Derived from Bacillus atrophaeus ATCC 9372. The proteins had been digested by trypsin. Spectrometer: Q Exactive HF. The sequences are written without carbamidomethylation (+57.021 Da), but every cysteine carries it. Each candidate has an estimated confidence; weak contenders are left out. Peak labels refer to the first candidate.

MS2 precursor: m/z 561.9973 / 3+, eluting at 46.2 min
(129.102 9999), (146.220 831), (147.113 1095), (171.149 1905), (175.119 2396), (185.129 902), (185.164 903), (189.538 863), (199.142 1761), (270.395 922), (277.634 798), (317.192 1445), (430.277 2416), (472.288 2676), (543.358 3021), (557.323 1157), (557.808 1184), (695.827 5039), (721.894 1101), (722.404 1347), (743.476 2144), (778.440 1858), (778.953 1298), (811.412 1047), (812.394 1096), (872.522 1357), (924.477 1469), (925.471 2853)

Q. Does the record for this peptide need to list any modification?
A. None to report.

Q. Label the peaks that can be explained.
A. 175.119 = y1 | 317.192 = y3 | 430.277 = y4 | 543.358 = y5 | 721.894 = y13(2+) | 743.476 = y7 | 778.440 = y14(2+) | 872.522 = y8 | 924.477 = b8-NH3

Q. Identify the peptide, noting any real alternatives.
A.
1. KLGEQQKESIILAAR | 0.99

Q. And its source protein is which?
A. ATP synthase subunit b (atpF, A0ABN3ZDJ2), residues 93 to 107.

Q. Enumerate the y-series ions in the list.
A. y1, y3, y4, y5, y7, y8, y13 and y14.